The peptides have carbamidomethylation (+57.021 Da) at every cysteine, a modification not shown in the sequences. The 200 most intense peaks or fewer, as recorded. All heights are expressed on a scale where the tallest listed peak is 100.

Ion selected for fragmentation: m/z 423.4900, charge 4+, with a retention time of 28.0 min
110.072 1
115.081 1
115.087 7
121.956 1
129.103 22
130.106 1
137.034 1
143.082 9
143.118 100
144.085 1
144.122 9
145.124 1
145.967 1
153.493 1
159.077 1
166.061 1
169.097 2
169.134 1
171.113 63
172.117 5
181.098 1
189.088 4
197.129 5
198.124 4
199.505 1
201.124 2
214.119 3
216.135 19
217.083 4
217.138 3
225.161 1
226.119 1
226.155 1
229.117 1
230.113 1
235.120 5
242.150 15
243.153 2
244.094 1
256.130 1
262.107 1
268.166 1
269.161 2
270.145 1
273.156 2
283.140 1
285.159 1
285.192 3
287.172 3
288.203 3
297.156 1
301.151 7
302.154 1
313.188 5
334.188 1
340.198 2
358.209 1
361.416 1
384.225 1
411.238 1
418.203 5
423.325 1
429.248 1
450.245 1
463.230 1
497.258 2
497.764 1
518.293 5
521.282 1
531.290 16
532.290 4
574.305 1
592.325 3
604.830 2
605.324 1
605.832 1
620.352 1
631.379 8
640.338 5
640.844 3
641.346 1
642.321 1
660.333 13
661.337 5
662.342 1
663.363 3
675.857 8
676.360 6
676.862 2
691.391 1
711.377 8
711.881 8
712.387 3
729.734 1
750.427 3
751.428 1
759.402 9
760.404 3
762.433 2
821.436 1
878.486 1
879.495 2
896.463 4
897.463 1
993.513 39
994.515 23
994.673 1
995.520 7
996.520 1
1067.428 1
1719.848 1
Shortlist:
- VAVAAASKPHVEIRQD (confidence 90%)
PTMs: none
Elemental formula: C73H123N23O23
Mass error: +8.7 ppm
Explained intensity: 82%
Cleavages seen: 12 of 15
Protein: Cellular retinoic acid-binding protein 1 (CRABP1, P29762)
Position in protein: 32-47
Organism: Homo sapiens
Residues whose order the peaks leave open: V1-A2, S7-K8, Q15-D16
Fragment assignments: 110.072 is immonium H, 115.087 is int AA-28, 143.082 is int AA, 143.118 is a2, 144.085 is int AA 13C, 144.122 is a2 13C, 145.124 is a2 13C2, 159.077 is int AS, 171.113 is b2, 172.117 is b2 13C, 198.124 is int SK-18, 201.124 is int VE-28, 214.119 is int AAA, 216.135 is int SK, 217.138 is int SK 13C, 226.155 is int KP, 229.117 is int VE, 230.113 is int AAS, 235.120 is int PH, 242.150 is int AVA, 243.153 is int AVA 13C, 244.094 is y2-18, 262.107 is y2, 269.161 is int ASK-18, 287.172 is int ASK, 301.151 is int AAAS, 302.154 is int AAAS 13C, 313.188 is int SKP, 334.188 is int PHV, 358.209 is int AASK, 384.225 is int ASKP, 418.203 is y3, 450.245 is int SKPH, 463.230 is int PHVE, 497.258 is y8^2, 497.764 is y8^2 13C, 531.290 is y4, 532.290 is y4 13C, 604.830 is y10^2, 640.338 is y11^2, 640.844 is y11^2 13C, 641.346 is y11^2 13C2, 642.321 is y5-18, 660.333 is y5, 661.337 is y5 13C, 662.342 is y5 13C2, 675.857 is y12^2, 676.360 is y12^2 13C, 676.862 is y12^2 13C2, 711.377 is y13^2, 711.881 is y13^2 13C, 712.387 is y13^2 13C2, 759.402 is y6, 760.404 is y6 13C, 896.463 is y7, 897.463 is y7 13C, 993.513 is y8, 994.515 is y8 13C, 995.520 is y8 13C2, 996.520 is y8 13C3

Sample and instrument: Organism of origin: Homo sapiens. Dissociation method: HCD.